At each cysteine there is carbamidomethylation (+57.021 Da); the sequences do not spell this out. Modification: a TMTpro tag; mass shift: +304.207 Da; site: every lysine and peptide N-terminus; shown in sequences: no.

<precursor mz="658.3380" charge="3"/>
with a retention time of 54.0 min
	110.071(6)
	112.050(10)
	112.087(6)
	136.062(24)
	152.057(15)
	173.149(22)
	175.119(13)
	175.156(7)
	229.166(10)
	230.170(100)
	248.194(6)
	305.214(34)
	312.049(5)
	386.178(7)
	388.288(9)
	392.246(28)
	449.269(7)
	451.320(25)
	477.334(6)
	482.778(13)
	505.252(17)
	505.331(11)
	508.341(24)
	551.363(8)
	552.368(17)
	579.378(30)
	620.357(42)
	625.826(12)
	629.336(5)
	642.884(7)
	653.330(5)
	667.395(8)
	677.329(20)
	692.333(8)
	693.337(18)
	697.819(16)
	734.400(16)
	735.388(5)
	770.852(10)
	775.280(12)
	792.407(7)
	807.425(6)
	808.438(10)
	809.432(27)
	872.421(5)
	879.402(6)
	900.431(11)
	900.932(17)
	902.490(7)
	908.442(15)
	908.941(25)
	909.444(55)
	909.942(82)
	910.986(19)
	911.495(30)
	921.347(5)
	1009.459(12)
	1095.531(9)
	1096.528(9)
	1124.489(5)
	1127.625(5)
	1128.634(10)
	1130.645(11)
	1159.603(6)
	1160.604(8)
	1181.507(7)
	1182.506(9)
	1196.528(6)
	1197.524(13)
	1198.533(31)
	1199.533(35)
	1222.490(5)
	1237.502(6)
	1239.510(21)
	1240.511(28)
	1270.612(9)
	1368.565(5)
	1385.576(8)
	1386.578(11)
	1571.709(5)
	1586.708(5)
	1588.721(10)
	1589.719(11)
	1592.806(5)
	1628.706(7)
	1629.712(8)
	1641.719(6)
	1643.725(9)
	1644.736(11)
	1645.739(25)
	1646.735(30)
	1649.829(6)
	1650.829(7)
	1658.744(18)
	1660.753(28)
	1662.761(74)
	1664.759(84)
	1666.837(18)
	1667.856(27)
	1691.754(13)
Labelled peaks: 451.320 -> y1 +K, 508.341 -> y2 +G, 579.378 -> y3 +A, 482.778 -> y6^2+ +RND, 677.329 -> y9^2+ +NCD, 392.246 -> b1 +S, 505.331 -> b2 +I, 620.357 -> b3 +D, 734.400 -> b4 +N, 1009.459 -> b6 +CD, 697.819 -> b9^2+ +RND, 477.334 -> a2, 112.087 -> R-NH3 immonium, 305.214 -> tag ion
Best match: SIDNCDRNDAGK [99%]
PTMs: only the fixed ones | Chemical formula: C67[13C]14H135N21[15N]4O29S | Precursor mass error: -0.4 ppm | Order not shown by the fragments: C5-D6, R7-D9

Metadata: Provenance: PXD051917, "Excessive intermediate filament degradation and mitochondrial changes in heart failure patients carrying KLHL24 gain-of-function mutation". organism=Homo sapiens. Cleaved with trypsin. Note that the data were acquired on Orbitrap Exploris 480 with HCD fragmentation.